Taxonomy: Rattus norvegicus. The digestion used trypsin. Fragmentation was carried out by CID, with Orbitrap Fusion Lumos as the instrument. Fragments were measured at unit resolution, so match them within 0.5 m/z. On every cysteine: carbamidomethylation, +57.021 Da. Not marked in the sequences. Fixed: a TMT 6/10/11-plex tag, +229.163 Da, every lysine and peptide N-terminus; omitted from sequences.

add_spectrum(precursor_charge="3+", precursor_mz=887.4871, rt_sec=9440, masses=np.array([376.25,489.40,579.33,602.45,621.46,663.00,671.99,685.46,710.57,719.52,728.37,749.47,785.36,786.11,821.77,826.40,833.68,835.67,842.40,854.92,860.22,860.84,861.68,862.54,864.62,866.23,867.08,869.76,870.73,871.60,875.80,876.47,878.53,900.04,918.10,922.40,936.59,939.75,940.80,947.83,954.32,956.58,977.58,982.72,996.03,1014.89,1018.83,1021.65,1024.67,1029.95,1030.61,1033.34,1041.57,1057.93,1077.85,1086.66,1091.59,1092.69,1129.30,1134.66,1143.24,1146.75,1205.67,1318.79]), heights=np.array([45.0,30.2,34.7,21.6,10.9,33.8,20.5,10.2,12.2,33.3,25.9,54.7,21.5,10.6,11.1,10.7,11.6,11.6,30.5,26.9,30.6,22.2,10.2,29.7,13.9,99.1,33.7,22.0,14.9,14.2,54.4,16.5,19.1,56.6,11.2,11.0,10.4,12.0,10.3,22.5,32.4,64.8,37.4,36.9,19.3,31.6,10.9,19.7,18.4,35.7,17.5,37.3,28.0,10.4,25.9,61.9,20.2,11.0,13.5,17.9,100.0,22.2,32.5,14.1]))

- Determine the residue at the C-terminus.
  That is lysine (K).

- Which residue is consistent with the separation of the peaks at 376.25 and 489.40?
  The spacing of 113.15 matches leucine or isoleucine (L/I), whose residue mass is 113.08.

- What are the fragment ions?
  y1 at 376.25, y2 at 489.40, y3 at 602.45, y4 at 749.47, y5 at 862.54, y6 at 977.58, y7 at 1091.59, y8 at 1205.67, y9 at 1318.79, y10^2 at 710.57, y16^2 at 1041.57, b3 at 579.33, b9^2 at 621.46, b10^2 at 671.99, b11^2 at 728.37, b12^2 at 785.36, b13^2 at 842.40, b14^2 at 900.04, b15^2 at 956.58, b16^2 at 1029.95, b17^2 at 1086.66, b18^2 at 1143.24, b10-H2O^2 at 663.00, b11-H2O^2 at 719.52, y7 M+1 at 1092.69

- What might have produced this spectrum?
  IVHPSYNSNTLNNDIM[+15.9949]LIK
Reliability: 99%

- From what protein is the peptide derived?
  Serine protease 1 (PRSS1, P00760, Bos taurus), residues 94 to 112.